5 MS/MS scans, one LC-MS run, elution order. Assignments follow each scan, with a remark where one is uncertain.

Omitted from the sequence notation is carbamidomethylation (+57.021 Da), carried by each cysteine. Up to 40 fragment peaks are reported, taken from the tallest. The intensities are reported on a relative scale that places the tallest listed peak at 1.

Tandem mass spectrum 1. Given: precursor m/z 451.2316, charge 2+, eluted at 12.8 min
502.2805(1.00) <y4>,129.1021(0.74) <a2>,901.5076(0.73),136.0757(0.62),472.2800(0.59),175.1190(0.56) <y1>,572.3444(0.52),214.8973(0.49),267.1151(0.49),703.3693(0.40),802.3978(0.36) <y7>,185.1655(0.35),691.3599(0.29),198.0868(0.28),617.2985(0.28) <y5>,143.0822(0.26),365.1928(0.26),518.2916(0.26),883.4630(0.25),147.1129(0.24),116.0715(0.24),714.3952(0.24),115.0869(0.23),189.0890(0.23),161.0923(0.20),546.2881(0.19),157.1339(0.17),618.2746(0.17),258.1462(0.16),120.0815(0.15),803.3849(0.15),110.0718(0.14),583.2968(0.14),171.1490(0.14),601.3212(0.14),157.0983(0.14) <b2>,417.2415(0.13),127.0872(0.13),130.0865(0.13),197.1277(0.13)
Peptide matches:
1) VGQDPVMR - 0.80

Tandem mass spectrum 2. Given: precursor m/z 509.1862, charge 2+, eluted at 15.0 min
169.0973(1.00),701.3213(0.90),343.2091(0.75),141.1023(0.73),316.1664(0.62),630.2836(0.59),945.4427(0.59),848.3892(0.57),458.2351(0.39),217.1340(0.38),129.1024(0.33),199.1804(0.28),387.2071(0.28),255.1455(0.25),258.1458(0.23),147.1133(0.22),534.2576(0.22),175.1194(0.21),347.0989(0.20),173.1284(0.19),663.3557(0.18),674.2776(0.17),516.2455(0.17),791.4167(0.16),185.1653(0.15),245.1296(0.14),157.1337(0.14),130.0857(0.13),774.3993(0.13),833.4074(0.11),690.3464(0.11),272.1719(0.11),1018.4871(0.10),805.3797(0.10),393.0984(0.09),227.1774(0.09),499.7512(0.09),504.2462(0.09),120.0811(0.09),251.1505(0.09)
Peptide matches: no peptide assigned

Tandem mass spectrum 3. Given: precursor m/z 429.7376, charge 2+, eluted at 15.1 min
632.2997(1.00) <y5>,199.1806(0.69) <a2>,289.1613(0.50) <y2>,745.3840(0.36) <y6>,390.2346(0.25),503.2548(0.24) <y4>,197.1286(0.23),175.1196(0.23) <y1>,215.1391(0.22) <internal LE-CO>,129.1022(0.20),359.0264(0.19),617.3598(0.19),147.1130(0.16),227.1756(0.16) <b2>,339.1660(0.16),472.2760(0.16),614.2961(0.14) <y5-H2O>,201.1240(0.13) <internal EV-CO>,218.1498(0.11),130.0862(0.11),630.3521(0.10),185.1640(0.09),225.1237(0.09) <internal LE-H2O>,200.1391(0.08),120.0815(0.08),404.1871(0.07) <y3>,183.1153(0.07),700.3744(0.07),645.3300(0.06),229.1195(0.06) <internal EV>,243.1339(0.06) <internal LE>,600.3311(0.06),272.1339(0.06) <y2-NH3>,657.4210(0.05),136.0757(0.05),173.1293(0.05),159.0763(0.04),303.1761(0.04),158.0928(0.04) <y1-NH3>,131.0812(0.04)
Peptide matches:
1) LLEVDNR - 0.95
Modifications: none | Chemical formula: C36H63N11O13 | Monoisotopic mass: 857.4607 Da | Mass error: -0.0 ppm | Intensity explained: 60%

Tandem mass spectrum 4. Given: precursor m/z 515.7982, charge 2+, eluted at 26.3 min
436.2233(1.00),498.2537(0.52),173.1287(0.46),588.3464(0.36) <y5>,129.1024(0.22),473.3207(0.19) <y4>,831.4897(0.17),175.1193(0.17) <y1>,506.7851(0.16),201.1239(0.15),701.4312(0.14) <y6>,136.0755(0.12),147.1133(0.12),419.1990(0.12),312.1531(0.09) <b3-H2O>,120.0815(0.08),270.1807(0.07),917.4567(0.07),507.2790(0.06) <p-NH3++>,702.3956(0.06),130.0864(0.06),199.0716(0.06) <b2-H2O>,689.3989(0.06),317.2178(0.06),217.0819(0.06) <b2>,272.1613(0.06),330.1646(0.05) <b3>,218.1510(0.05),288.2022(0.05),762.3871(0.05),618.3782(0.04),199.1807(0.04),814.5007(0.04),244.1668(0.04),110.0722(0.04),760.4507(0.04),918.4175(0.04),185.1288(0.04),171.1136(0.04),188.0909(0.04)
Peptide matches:
1) ESLIDGIKR - 0.80
2) ESILDGLKR - 0.05
Mass alone cannot separate the I and L versions.

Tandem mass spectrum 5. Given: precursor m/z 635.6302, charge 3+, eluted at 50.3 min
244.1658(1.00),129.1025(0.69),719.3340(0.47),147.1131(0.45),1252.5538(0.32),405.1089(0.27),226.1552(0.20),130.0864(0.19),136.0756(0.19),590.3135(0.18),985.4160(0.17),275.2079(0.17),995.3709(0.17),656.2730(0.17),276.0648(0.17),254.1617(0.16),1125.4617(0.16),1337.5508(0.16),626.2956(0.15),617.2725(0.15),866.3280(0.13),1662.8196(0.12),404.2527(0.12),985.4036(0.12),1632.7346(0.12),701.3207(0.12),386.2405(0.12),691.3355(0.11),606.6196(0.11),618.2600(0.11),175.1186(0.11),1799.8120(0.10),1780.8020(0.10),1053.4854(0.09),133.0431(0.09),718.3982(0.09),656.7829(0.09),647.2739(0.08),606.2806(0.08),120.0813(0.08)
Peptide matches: unassigned

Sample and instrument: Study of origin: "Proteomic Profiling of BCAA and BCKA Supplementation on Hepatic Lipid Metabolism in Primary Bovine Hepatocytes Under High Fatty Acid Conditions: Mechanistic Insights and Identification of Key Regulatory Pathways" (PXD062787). Organism(s): Bos taurus. Protein reduced, alkylated, trypsin digested (S-Trap/SDC), StageTip C18 cleanup; nanoLC (EASY-nLC 1200, PepMap C18 50 cm, 65 min gradient) on Q Exactive HF-X, DDA top-15 HCD, label-free. The sample: material: primary hepatocytes; treatment: BCAA supplementation (33% extra valine, leucine, isoleucine); medium: serum-free medium mimicking early postpartum plasma with 1 mM fatty acids; time: 72 h. The proteins were cleaved with trypsin.